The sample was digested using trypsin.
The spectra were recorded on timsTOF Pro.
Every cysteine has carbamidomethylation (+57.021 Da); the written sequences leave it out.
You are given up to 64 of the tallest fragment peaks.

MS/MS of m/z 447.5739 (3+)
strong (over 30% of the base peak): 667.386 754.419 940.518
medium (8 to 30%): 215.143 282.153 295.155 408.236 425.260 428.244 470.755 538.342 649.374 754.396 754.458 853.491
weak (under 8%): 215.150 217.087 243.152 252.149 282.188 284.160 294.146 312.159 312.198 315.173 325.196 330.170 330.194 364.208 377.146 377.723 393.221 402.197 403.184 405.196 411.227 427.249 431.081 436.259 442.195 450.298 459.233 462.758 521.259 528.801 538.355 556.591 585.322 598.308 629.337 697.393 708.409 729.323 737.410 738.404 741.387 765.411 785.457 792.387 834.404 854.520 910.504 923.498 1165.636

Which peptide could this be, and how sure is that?
1. SAELSVSELLHR	near certain

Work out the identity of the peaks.
754.419 is y6 | 940.518 is y8 | 667.386 is y5 | 425.260 is y3 | 538.342 is y4 | 853.491 is y7 | 470.755 is y8^2 | 649.374 is y5-H2O | 408.236 is y3-NH3 | 295.155 is y2-NH3 | 403.184 is int. SVSE | 923.498 is y8-NH3 | 325.196 is y5-H2O^2 | 427.249 is y7^2 | 1165.636 is y10-NH3